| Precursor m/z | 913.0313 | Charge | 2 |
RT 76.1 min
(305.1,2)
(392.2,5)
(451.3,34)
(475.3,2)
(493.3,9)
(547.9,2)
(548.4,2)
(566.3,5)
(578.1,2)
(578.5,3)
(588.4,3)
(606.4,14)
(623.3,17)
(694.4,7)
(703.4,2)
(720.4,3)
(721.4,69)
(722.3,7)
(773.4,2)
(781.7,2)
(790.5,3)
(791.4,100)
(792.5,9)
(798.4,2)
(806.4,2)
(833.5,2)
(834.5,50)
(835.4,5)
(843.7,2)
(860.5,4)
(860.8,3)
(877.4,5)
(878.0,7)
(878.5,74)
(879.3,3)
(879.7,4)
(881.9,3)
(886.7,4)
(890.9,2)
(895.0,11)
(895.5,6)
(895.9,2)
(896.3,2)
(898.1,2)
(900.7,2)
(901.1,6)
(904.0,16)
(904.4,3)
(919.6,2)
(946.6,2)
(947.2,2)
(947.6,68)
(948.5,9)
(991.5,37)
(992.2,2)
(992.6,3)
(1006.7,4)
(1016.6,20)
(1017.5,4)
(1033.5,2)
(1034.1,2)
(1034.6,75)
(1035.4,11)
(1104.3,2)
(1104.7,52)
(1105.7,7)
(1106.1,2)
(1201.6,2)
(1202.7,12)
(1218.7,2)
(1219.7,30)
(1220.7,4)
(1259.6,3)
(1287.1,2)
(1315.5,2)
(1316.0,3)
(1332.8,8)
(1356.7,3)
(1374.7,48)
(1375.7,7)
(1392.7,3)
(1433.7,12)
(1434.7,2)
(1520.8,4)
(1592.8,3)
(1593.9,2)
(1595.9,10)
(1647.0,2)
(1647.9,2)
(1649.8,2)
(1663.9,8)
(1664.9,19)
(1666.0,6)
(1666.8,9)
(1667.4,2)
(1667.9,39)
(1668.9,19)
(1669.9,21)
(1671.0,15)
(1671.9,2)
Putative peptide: [TMTpro]-STIDILSPAGDK[TMTpro], secure
Formula: C68[13C]14H139N15[15N]4O26
Precursor mass error: -0.5 ppm
Explained intensity: 75%
Backbone bonds with an ion: 11 of 11
Explained peaks: 392.2 [b(1)] | 451.3 [y(1)] | 475.3 [b(2)-H2O] | 493.3 [b(2)] | 566.3 [y(2)] | 578.5 [a(3)] | 588.4 [b(3)-H2O] | 606.4 [b(3)] | 623.3 [y(3)] | 694.4 [y(4)] | 703.4 [b(4)-H2O] | 721.4 [b(4)] | 722.3 [b(4) isotope] | 791.4 [y(5)] | 792.5 [y(5) isotope] | 834.5 [b(5)] | 835.4 [b(5) isotope] | 860.5 [y(6)-H2O] | 878.5 [y(6)] | 879.3 [y(6) isotope] | 904.0 [p-H2O++] | 919.6 [a(6)] | 947.6 [b(6)] | 948.5 [b(6) isotope] | 991.5 [y(7)] | 1006.7 [a(7)] | 1016.6 [b(7)-H2O] | 1017.5 [b(7)-H2O isotope] | 1034.6 [b(7)] | 1035.4 [b(7) isotope] | 1104.7 [y(8)] | 1105.7 [y(8) isotope] | 1201.6 [y(9)-H2O] | 1202.7 [b(9)] | 1219.7 [y(9)] | 1220.7 [y(9) isotope] | 1259.6 [b(10)] | 1332.8 [y(10)] | 1356.7 [b(11)-H2O] | 1374.7 [b(11)] | 1375.7 [b(11) isotope] | 1433.7 [y(11)] | 1434.7 [y(11) isotope]

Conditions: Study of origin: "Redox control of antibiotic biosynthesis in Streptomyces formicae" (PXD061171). The sample was sourced from Streptomyces formicae. Peptides were produced with trypsin as the protease. Which instrument and fragmentation? Orbitrap Eclipse and CID. The fragment scans are low resolution (about ±0.5 m/z).